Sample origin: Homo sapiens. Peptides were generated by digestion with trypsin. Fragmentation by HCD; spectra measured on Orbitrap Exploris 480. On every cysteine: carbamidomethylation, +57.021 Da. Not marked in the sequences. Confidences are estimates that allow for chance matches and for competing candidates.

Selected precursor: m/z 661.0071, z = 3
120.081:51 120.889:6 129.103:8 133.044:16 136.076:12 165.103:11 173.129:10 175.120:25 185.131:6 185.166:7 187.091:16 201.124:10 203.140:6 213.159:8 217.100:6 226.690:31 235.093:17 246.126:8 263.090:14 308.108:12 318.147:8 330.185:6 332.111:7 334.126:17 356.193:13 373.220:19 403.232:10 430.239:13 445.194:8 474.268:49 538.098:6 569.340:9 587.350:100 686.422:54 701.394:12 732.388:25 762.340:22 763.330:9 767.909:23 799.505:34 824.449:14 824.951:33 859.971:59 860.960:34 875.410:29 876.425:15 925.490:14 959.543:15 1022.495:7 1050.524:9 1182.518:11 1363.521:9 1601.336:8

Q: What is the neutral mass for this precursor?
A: Subtract 1.00728 from the m/z and multiply the result by 3: 1979.999 Da.

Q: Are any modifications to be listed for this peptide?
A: None to report.

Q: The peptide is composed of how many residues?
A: Its length is 17 residues.

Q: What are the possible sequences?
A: LSEDPYGIFCLVLTPTR
Probability correct: 99%

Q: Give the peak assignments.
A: 587.350 is y5, 686.422 is y6, 120.081 is Imm-F, 474.268 is y4, 799.505 is y7, 875.410 is b8, 175.120 is y1, 762.340 is b7, 373.220 is y3, 133.044 is Imm-C(cam), 959.543 is y8, 356.193 is y3-NH3, 136.076 is Imm-Y, 308.108 is int(FC), 1182.518 is b10, 201.124 is b2, 173.129 is a2, 569.340 is y5-H2O, 213.159 is int(LV), 318.147 is int(PYG), 445.194 is b4, 185.166 is int(LV-CO), 332.111 is int(SED), 1022.495 is b9

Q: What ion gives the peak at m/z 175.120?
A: The signal at m/z 175.120 is annotated y1: the last residue (R), charge 1+.

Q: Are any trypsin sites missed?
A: The peptide contains none.

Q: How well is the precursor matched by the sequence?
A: From the calculated m/z, 661.0082, an error of -1.6 ppm follows.